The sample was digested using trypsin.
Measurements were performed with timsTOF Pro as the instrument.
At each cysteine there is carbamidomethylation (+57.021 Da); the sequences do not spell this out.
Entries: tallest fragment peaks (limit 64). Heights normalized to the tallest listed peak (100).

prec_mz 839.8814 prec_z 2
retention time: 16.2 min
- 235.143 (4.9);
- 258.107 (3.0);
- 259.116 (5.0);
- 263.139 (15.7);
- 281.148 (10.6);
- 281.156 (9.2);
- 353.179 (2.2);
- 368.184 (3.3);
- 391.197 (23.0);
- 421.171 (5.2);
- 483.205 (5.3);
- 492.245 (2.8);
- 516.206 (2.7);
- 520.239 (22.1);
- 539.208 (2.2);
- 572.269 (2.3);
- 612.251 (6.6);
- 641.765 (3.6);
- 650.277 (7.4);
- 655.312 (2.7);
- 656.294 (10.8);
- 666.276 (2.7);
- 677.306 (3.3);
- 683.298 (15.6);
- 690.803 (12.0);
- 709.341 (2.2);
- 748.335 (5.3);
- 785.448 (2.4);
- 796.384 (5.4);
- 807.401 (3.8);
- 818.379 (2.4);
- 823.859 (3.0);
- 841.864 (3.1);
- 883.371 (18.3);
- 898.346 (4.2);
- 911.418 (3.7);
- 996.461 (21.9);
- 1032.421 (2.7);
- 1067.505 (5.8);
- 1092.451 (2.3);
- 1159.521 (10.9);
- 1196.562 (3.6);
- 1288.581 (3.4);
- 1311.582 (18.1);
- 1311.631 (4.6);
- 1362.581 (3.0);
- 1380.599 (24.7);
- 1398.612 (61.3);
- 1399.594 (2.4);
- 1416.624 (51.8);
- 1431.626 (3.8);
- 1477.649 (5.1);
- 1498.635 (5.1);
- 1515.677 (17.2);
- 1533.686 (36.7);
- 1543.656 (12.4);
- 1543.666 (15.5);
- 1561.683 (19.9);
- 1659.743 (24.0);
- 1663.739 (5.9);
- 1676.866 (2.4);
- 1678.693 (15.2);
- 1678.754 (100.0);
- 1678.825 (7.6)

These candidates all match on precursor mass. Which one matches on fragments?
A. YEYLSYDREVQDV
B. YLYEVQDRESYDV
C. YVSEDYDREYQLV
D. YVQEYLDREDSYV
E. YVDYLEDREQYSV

D, which is YVQEYLDREDSYV. The b and y ion matches total 3 for A, 9 for B, 4 for C, 22 for D and 8 for E.

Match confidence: 0.99
Peak labels: y(2) at 281.148; y(3) at 368.184; y(4) at 483.205; y(5) at 612.251; y(7) at 883.371; y(8) at 996.461; y(9) at 1159.521; y(10) at 1288.581; y(11) at 1416.624; y(12) at 1515.677; b(2) at 263.139; b(3) at 391.197; b(4) at 520.239; b(5) at 683.298; b(6) at 796.384; b(7) at 911.418; b(8) at 1067.505; b(9) at 1196.562; b(10) at 1311.582; b(10)++ at 656.294; b(11) at 1398.612; b(12) at 1561.683; y(11)-NH3 at 1399.594; b(5)-NH3 at 666.276; b(11)-H2O at 1380.599; b(11)-H2O++ at 690.803; b(12)-H2O at 1543.666; a(2) at 235.143; a(4) at 492.245; a(12) at 1533.686; prec at 1678.754; int QE at 258.107; int QEY at 421.171; int DRED at 516.206